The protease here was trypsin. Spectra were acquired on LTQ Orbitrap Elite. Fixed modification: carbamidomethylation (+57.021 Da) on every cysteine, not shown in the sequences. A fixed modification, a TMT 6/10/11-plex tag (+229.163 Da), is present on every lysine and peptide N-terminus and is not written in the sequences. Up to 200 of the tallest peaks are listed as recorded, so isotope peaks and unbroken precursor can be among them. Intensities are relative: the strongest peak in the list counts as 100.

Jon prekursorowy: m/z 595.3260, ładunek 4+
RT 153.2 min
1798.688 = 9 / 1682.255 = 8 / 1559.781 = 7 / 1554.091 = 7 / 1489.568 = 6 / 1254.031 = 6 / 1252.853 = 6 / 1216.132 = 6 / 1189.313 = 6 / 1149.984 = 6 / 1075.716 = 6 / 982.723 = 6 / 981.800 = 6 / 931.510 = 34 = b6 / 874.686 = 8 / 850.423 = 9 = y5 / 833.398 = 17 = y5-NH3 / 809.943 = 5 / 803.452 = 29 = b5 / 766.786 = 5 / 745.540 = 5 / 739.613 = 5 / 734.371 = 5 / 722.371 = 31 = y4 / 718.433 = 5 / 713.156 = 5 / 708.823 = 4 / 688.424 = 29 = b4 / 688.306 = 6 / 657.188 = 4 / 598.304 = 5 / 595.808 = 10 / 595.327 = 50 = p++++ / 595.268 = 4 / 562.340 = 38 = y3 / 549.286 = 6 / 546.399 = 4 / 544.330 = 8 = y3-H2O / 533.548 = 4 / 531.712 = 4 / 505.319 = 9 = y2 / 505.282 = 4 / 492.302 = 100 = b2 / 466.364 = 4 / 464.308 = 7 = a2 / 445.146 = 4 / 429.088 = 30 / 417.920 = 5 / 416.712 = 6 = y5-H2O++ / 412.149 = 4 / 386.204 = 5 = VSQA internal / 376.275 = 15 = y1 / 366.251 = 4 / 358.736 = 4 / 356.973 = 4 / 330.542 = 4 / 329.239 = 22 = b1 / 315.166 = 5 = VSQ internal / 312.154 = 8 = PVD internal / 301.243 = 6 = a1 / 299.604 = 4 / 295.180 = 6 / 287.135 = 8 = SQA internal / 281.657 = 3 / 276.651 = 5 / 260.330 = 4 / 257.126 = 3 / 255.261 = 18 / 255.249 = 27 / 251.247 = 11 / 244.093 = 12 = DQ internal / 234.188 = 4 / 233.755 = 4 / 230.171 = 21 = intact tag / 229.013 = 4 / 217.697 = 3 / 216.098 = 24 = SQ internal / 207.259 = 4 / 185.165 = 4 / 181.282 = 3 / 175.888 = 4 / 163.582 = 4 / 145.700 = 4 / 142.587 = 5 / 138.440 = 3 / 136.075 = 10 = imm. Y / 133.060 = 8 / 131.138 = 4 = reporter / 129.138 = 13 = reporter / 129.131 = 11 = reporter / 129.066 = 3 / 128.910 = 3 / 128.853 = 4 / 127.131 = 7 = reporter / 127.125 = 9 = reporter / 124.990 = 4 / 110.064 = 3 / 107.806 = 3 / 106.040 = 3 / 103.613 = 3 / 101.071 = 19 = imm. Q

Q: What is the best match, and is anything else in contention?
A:
1. VYPVDQLVSQAVQCGEK, near certain, 99%

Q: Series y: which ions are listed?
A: y1, y2, y3, y4 and y5.

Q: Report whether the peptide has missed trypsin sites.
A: Count: 0.

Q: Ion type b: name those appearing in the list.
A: b1, b2, b4, b5 and b6.